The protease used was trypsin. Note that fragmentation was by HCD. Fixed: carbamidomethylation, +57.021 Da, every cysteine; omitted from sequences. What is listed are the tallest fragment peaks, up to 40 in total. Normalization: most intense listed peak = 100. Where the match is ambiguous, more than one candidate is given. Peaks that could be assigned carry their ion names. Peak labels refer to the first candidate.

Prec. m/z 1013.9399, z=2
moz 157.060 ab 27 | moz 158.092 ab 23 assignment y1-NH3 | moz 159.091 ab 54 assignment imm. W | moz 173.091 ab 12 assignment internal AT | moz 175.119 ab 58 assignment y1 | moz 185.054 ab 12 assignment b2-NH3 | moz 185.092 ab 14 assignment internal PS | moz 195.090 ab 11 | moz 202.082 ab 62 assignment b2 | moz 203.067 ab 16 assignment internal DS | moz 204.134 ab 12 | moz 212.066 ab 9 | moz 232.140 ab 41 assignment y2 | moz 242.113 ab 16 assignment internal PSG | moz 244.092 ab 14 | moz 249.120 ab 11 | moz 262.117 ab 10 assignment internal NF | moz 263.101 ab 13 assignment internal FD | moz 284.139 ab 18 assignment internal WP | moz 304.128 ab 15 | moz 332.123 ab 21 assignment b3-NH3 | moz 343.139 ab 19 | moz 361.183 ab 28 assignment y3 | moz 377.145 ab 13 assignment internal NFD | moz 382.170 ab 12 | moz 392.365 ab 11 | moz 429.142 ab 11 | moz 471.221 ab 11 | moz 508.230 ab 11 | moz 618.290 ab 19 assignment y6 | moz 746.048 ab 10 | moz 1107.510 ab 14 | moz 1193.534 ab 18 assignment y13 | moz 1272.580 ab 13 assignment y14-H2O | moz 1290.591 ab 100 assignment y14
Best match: SNFDSWPSGSATTAGAEEGR [90%]
Cleavages seen: 7 of 19 | Precursor neutral mass: 2025.865 Da